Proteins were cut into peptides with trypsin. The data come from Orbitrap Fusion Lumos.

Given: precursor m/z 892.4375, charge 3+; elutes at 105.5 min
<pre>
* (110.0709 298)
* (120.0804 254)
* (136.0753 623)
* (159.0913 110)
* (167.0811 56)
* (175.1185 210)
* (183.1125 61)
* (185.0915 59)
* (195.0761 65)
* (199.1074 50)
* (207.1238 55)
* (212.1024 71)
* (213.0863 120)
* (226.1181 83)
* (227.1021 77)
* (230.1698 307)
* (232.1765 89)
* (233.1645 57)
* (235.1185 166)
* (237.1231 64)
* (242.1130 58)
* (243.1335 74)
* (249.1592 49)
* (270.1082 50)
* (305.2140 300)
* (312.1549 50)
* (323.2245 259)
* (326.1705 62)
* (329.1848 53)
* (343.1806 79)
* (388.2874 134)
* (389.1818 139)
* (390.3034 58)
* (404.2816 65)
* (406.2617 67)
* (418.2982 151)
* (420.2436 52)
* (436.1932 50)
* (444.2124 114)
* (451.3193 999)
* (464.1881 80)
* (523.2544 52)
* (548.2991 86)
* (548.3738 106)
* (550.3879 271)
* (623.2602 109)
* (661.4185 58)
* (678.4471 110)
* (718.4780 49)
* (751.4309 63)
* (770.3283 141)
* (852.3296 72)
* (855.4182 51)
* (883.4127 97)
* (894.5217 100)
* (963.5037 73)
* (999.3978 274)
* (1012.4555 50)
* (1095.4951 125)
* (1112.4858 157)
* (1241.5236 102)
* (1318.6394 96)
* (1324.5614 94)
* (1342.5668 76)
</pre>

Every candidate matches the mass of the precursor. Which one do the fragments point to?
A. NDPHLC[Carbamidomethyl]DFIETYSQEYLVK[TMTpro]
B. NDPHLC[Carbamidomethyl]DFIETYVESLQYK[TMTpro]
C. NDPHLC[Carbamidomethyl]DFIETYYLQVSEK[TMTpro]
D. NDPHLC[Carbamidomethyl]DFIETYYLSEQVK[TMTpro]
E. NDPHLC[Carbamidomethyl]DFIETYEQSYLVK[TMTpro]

Option: D; peptide: NDPHLC[Carbamidomethyl]DFIETYYLSEQVK[TMTpro]. Matched fragment ions of the b and y series: 8 for A, 7 for B, 8 for C, 10 for D and 8 for E.

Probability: 99%
Marked peaks:
* 451.3193 = y(1)+
* 136.0753 = imm. Y
* 305.2140 = tag ion
* 110.0709 = imm. H
* 999.3978 = b(8)+
* 550.3879 = y(2)+
* 120.0804 = imm. F
* 235.1185 = internal PH
* 1112.4858 = b(9)+
* 770.3283 = internal PHLC[Carbamidomethyl]DF
* 213.0863 = internal DP
* 678.4471 = y(3)+
* 623.2602 = internal PHLC[Carbamidomethyl]D
* 1241.5236 = b(10)+
* 894.5217 = y(5)+
* 1324.5614 = b(11)-H2O+
* 464.1881 = b(4)+
* 1342.5668 = b(11)+
* 243.1335 = internal IE
* 852.3296 = b(7)+
* 185.0915 = internal DP-CO
* 661.4185 = y(3)-NH3+
* 207.1238 = internal PH-CO
* 436.1932 = a(4)+